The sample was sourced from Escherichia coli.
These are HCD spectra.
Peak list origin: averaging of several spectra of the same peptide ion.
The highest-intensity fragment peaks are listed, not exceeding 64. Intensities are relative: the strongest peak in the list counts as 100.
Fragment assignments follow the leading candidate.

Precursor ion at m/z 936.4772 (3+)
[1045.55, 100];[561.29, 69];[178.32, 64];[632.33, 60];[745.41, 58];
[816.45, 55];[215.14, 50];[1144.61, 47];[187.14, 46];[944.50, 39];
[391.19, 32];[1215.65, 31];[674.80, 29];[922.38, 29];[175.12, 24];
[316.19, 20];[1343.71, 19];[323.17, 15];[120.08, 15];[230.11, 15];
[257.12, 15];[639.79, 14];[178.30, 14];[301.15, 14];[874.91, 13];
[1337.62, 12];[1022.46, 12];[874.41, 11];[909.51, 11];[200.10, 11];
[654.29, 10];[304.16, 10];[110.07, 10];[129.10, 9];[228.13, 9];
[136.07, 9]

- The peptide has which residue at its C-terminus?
  The residue is arginine (R).

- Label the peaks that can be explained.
  y1 +R = 175.12; y2 +E = 304.16; y3 +S = 391.19; y5 +GL = 561.29; y6 +A = 632.33; y7 +I = 745.41; y8 +A = 816.45; y9 +Q = 944.50; y10 +T = 1045.55; y11 +V = 1144.61; y12 +A = 1215.65; y13 +Q = 1343.71; b2 +TL = 215.14; b3 +T = 316.19; a2 = 187.14; internal QA = 200.10; internal VQ = 228.13; internal TQ = 230.11; internal QQ = 257.12; internal TQA = 301.15; internal PGPA = 323.17

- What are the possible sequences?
  TLTPGPASQDGPDVQQAVTQAIAGLSER
ID confidence: high, 99%
Other contenders: none close

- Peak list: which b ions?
  b2 and b3.

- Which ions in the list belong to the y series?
  y1, y2, y3, y5, y6, y7, y8, y9, y10, y11, y12 and y13.